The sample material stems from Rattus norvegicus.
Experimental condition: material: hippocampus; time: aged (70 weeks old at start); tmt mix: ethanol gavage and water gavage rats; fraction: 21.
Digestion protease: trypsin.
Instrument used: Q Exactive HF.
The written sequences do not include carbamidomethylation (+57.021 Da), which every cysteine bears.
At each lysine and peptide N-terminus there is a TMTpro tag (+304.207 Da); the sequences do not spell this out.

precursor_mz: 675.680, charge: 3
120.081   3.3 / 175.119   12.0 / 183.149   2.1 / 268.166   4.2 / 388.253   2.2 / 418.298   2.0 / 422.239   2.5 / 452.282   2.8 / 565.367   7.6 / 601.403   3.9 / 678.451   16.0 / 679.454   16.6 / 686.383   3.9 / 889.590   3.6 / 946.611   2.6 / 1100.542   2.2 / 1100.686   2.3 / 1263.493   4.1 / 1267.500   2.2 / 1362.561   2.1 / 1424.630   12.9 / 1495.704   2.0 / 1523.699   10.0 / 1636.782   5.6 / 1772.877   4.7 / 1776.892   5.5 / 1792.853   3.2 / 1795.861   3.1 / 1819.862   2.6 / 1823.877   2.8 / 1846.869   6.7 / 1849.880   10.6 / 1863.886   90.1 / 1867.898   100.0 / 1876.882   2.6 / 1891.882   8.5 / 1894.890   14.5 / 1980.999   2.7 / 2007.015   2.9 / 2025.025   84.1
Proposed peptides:
1) LCCGLSMFEVILTR + a sodium ion in place of a proton (+21.982 Da) (site open) [low]
Measured neutral mass: 2024.018 Da
Peaks accounted for:
mz,ion
175.119,y1
601.403,y5
418.298,b1
1424.630,b9
1523.699,b10
1636.782,b11
1100.542,y9-NH3
1495.704,a10
2025.025,precursor
120.081,immonium F